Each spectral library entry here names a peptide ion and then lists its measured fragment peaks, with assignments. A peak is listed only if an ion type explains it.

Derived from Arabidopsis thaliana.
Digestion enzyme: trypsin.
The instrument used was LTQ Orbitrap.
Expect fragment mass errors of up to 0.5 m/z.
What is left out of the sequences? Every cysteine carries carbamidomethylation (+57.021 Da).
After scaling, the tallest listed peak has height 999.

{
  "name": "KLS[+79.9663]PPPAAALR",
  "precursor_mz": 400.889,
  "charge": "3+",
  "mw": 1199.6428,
  "ions": [[430.32, 999, "y4"], [350.73, 930, "b6++"], [372.51, 748, "b8-H3PO4++"], [359.30, 595, "y3"], [501.34, 594, "y5"], [288.34, 534, "y2"], [603.21, 530, "b5"], [386.09, 502, "b7++"], [337.41, 390, "b7-H3PO4++"], [771.37, 291, "b7"], [215.74, 237, "y4++"], [431.35, 207, "y4 M+1"], [408.33, 205, "b4-H3PO4 or b9-H3PO4++"], [301.89, 202, "b6-H3PO4++"], [465.06, 200, "b10-H3PO4++"], [598.40, 179, "y6"], [502.42, 139, "y5 M+1"], [175.19, 93, "y1"], [604.37, 79, "b5 M+1"], [772.27, 78, "b7 M+1"], [242.30, 76, "b2"]]
}
ID confidence: firm, 99%